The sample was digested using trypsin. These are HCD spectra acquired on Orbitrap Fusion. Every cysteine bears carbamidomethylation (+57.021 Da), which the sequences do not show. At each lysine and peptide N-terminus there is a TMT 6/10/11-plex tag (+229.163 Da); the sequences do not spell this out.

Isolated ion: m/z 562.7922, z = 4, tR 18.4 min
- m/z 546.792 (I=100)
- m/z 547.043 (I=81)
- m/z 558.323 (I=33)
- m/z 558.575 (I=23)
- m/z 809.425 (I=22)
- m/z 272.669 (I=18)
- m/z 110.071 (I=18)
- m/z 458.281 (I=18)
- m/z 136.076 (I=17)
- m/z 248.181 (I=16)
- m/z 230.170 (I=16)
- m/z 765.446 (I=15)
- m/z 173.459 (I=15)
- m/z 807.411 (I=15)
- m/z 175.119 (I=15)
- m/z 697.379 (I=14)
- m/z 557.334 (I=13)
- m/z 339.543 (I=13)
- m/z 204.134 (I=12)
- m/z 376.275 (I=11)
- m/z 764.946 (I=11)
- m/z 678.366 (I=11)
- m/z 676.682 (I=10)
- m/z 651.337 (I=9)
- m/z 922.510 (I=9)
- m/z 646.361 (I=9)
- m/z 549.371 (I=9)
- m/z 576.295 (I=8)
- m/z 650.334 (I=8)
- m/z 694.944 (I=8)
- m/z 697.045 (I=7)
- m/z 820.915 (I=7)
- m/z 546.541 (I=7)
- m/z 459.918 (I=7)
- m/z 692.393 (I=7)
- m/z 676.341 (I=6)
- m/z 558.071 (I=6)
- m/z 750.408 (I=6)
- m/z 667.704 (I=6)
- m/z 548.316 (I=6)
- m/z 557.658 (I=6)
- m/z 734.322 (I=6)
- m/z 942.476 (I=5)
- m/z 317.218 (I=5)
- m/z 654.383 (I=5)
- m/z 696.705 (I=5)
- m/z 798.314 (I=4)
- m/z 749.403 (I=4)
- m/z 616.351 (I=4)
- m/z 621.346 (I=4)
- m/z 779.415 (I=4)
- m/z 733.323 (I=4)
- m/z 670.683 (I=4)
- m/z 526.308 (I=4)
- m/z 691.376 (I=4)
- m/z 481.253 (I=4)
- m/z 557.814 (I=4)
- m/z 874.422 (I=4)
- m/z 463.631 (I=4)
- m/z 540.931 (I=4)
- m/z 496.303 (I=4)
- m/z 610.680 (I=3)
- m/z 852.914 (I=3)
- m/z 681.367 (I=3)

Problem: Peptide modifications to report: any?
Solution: Yes. To report: oxidation on M7 and deamidation on N10.

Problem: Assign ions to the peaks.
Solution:
175.119  y_1
272.669  y_4^2
339.543  y_6^3
481.253  y_9^3
458.281  b_2
621.346  b_3
678.366  b_4
807.411  b_5
852.914  b_10^2
557.814  y_7-NH3^2
779.415  a_5
546.792  precursor-CH4SO^4
136.076  Imm-Y
230.170  cleaved tag
547.043  precursor-CH4SO^4 isotope

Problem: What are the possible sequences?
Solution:
- IDYGEYM(ox)DKN(deam)NVRR [very likely]

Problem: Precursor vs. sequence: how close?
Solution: The computed m/z is 562.7913; the error is therefore +1.7 ppm.

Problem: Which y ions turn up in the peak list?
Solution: y1, y4, y6 and y9.